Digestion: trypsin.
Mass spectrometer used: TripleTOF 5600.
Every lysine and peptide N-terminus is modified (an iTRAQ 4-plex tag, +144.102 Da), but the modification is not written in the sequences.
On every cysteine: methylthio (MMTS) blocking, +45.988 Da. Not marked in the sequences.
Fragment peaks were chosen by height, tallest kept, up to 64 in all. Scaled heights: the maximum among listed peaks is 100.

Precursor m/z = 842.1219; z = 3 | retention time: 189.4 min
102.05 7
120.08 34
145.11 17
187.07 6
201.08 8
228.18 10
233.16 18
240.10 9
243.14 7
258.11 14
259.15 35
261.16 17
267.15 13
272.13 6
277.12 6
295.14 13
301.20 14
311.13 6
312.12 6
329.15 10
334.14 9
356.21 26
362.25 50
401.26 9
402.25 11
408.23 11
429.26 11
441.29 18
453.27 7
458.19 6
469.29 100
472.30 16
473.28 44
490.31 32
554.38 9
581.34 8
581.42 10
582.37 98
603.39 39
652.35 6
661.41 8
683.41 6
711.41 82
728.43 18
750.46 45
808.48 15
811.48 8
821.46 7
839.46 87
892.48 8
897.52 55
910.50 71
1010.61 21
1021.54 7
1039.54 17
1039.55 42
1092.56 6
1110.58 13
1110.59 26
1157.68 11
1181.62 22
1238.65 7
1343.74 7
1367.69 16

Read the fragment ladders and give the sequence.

The precursor appears at m/z 842.1219 with charge 3+; its neutral mass is 2523.344 Da.

Take water plus a proton (19.018) as the start and read the y series from the C-terminus:
y2 362.25: +343.23 = a gap (could be A + K(+144.10), in either order)
y3 490.31: +128.06 = Q
y4 603.39: +113.08 = L/I
y5 750.46: +147.07 = F
y6 897.52: +147.06 = F
y7 1010.61: +113.09 = L/I
y8 1157.68: +147.07 = F
y(n) 1343.74: +186.06 = a gap (could be W, or A + D, or E + G, in either order)
Difference between MH+ and the last y ion: 1180.61 = a gap, not read here

b series, reading in from the N-terminus, initial value a proton (1.007):
b1 259.15: +258.14 = N with the terminal +144.10
b2 356.21: +97.06 = P
b3 469.29: +113.08 = L/I
b4 582.37: +113.08 = L/I
b5 711.41: +129.04 = E
b6 839.46: +128.05 = Q
b7 910.50: +71.04 = A
b8 1039.55: +129.05 = E
b9 1110.59: +71.04 = A
b10 1181.62: +71.03 = A
b11 1238.65: +57.03 = G
b12 1367.69: +129.04 = E

Sequence with mass gaps: NPLLEQAEAAGEFLFFLQ(343.23 Da). L stands for leucine or isoleucine, which have the same mass.

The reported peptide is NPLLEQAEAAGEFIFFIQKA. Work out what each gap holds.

Gap 343.23 -> K(itraq4)A (343.234)
Total: 2523.362 Da calculated, 2523.344 Da from the precursor.

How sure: 99%
Assigned peaks: 102.05 -> imm. E, 120.08 -> imm. F, 145.11 -> tag ion, 201.08 -> int AE, 233.16 -> int FI-CO, 240.10 -> int EQ-H2O, 258.11 -> int EQ, 259.15 -> b1, 261.16 -> int FI, 267.15 -> int FF-CO, 277.12 -> int EF, 295.14 -> int FF, 311.13 -> int EQA-H2O, 329.15 -> int EQA, 334.14 -> int GEF, 356.21 -> b2, 362.25 -> y2, 401.26 -> int QK, 441.29 -> a3, 453.27 -> int PLLE, 458.19 -> int EQAE, 469.29 -> b3, 472.30 -> y3-H2O, 473.28 -> y3-NH3, 490.31 -> y3, 582.37 -> b4, 603.39 -> y4, 661.41 -> int FIQK, 683.41 -> a5, 711.41 -> b5, 750.46 -> y5, 821.46 -> b6-H2O, 839.46 -> b6, 892.48 -> b7-H2O, 897.52 -> y6, 910.50 -> b7, 1010.61 -> y7, 1021.54 -> b8-H2O, 1039.55 -> b8, 1092.56 -> b9-H2O, 1110.59 -> b9, 1157.68 -> y8, 1181.62 -> b10, 1238.65 -> b11, 1343.74 -> y10, 1367.69 -> b12